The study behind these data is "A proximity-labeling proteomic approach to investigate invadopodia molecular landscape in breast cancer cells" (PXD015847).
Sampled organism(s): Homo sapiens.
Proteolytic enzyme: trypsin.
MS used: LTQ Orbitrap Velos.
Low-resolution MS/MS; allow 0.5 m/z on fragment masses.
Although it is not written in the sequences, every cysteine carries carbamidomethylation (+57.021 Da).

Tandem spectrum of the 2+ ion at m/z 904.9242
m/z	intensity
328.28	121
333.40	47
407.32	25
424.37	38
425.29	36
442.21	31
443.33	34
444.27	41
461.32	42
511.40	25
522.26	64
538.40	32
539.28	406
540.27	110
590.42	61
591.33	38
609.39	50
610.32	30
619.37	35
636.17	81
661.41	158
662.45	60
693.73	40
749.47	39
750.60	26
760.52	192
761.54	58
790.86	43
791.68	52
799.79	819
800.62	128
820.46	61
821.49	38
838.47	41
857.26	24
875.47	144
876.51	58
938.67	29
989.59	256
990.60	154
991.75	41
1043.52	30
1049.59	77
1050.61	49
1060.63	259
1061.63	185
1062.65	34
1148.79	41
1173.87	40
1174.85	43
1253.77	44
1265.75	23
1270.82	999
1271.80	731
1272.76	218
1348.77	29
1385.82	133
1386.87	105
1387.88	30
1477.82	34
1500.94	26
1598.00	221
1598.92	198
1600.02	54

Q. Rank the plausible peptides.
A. PNPDDPLANDVAEQWK (99%)

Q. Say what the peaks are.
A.
| m/z | ion |
|---|---|
| 333.40 | y2 |
| 407.32 | b4-NH3 |
| 424.37 | b4 |
| 443.33 | y3-H2O |
| 444.27 | y3-NH3 |
| 461.32 | y3 |
| 511.40 | a5 |
| 522.26 | b5-NH3 |
| 539.28 | b5 |
| 540.27 | b5 M+1 |
| 590.42 | y4 |
| 619.37 | b6-NH3 |
| 636.17 | y11^2 |
| 661.41 | y5 |
| 662.45 | y5 M+1 |
| 749.47 | b7 |
| 760.52 | y6 |
| 761.54 | y6 M+1 |
| 799.79 | y14^2 |
| 820.46 | b8 |
| 821.49 | b8 M+1 |
| 875.47 | y7 |
| 876.51 | y7 M+1 |
| 989.59 | y8 |
| 990.60 | y8 M+1 |
| 1043.52 | y9-NH3 |
| 1049.59 | b10 |
| 1050.61 | b10 M+1 |
| 1060.63 | y9 |
| 1061.63 | y9 M+1 |
| 1253.77 | y11-NH3 |
| 1270.82 | y11 |
| 1271.80 | y11 M+1 |
| 1348.77 | b13 |
| 1385.82 | y12 |
| 1386.87 | y12 M+1 |
| 1500.94 | y13 |
| 1598.00 | y14 |
| 1598.92 | y14 M+1 |

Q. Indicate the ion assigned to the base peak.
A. At m/z 1270.82: y11, corresponding to the last 11 residues (PLANDVAEQWK), charge 1+.

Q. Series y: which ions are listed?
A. y2, y3, y4, y5, y6, y7, y8, y9, y11, y12, y13 and y14.